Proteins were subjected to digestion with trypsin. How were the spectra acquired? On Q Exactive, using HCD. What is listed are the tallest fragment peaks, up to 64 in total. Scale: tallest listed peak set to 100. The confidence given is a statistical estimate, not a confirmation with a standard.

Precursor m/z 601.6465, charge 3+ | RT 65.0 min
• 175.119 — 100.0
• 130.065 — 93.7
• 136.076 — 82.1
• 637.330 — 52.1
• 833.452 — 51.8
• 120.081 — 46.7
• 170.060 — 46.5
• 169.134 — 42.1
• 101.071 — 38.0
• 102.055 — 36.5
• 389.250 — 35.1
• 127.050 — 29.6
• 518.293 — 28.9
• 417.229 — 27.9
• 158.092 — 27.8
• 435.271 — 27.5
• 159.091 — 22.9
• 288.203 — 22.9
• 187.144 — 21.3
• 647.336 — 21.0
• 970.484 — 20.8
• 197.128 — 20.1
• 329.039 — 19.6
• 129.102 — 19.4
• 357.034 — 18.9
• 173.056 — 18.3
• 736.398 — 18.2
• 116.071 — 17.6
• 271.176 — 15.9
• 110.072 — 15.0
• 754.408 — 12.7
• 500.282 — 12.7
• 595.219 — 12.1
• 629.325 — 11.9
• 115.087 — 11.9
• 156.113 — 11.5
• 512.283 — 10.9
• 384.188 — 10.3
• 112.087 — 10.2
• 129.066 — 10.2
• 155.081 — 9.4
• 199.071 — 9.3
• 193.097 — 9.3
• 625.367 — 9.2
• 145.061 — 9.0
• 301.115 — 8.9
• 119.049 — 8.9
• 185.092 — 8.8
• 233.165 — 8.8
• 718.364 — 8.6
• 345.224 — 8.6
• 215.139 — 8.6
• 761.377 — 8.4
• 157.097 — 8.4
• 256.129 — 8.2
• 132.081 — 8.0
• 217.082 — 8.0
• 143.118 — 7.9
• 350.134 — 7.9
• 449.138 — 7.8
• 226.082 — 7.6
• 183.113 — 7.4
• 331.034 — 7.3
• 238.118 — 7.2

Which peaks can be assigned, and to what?
imm(Q) = 101.071, imm(E) = 102.055, imm(R-NH3) = 112.087, imm(F) = 120.081, y1-NH3 = 158.092, y1 = 175.119, internal PGT-H2O = 238.118, internal PGT = 256.129, y2-NH3 = 271.176, y2 = 288.203, internal SDF = 350.134, internal PGTQ = 384.188, y7++ = 417.229, y3 = 435.271, b5 = 512.283, b6 = 625.367, y5 = 637.330, y6 = 736.398, b7 = 754.408, y7 = 833.452, b9 = 970.484

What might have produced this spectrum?
KPGTQLESEPVSDFIR, probability 0.99